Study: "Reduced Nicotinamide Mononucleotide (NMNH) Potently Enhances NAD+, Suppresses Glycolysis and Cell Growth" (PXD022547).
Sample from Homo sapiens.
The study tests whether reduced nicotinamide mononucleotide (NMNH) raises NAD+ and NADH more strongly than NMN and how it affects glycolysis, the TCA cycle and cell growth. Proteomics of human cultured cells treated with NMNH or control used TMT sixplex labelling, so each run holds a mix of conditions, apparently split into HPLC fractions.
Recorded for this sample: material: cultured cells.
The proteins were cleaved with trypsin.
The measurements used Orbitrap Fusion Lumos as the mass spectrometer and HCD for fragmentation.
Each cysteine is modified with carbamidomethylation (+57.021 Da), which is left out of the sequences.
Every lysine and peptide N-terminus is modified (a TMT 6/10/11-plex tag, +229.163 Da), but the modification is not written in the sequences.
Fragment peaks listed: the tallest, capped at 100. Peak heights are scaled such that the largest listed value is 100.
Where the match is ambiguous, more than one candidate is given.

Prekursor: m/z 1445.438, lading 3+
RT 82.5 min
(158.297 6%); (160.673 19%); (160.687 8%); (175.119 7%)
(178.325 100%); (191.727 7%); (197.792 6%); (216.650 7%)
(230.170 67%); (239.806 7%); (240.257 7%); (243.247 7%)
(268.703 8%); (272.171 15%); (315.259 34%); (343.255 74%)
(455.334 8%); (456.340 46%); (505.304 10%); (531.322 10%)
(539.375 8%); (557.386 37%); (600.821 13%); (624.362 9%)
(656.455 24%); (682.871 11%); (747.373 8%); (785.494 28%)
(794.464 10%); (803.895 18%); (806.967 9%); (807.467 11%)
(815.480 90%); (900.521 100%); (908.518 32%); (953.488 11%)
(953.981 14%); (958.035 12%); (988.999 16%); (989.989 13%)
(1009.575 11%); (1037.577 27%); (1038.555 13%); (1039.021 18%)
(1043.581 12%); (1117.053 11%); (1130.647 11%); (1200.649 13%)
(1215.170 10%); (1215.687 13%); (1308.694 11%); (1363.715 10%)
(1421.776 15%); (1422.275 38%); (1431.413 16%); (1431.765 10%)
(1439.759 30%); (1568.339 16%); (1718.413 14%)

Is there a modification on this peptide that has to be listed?
No, there is none to report.

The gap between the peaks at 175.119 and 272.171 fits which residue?
Delta = 97.052; match: proline (P) (residue mass 97.053).

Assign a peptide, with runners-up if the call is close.
ILTVEDHYYEGGIGEAVSSAVVGEPGITVTHLAVNRVPR (confidence 99%)

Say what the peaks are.
175.119: y1
272.171: y2
531.322: y9^2
815.480: y15^2
908.518: y17^2
958.035: y18^2
1215.170: y24^2
1421.776: y29^2
343.255: b1
456.340: b2
557.386: b3
656.455: b4
785.494: b5
900.521: b6
1037.577: b7
1200.649: b8
600.821: b8^2
1363.715: b9
803.895: b12^2
953.488: b15^2
988.999: b16^2
624.362: y5-NH3
794.464: y7-NH3
806.967: y15-NH3^2
539.375: b3-H2O
315.259: a1
1439.759: parent-NH3^3
230.170: intact tag
807.467: y15-NH3^2+i
1422.275: y29^2+i

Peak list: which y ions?
y1, y2, y9, y15, y17, y18, y24 and y29.